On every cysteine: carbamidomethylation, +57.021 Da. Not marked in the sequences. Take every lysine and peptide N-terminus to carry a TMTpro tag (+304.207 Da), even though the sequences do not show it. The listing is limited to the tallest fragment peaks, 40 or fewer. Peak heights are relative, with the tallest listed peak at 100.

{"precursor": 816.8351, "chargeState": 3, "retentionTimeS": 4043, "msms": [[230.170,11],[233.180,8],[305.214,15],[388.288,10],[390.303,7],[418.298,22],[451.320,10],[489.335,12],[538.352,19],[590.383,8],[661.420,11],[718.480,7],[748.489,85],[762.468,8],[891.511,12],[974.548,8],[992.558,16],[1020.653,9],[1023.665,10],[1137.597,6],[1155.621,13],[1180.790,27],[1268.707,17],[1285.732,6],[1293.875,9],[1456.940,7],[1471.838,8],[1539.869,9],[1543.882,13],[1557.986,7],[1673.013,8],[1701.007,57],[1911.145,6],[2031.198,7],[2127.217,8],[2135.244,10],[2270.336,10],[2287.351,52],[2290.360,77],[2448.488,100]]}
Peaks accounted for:
| m/z | ion |
|---|---|
| 451.32 | y1 |
| 538.35 | y2 |
| 748.49 | y4 |
| 1180.79 | y5 |
| 1293.88 | y6 |
| 1456.94 | y7 |
| 1557.99 | y8 |
| 2031.20 | y13 |
| 418.30 | b1 |
| 489.34 | b2 |
| 590.38 | b3 |
| 661.42 | b4 |
| 762.47 | b5 |
| 891.51 | b6 |
| 992.56 | b7 |
| 1155.62 | b8 |
| 1268.71 | b9 |
| 1701.01 | b10 |
| 1911.15 | b12 |
| 974.55 | b7-H2O |
| 390.30 | a1 |
| 1673.01 | a10 |
| 2448.49 | precursor |
| 305.21 | intact tag |
Assignment: LATATETYIKPISK (confidence 0.99)
Modifications: only the fixed ones
Intensity explained: 66%
Protein: Unconventional myosin-Va (Myo5a, Q9QYF3)
Precursor neutral mass: 2447.483 Da
Order not fixed by the main ion series: P11-I12

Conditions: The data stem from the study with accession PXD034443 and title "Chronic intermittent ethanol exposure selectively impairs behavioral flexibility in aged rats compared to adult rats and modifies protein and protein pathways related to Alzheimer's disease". Sample origin: Rattus norvegicus. Sample conditions: material: hippocampus; time: aged (70 weeks old at start); tmt mix: ethanol gavage and water gavage rats; fraction: 18. Digestion enzyme: trypsin. The mass spectrometer used for acquisition was Q Exactive HF.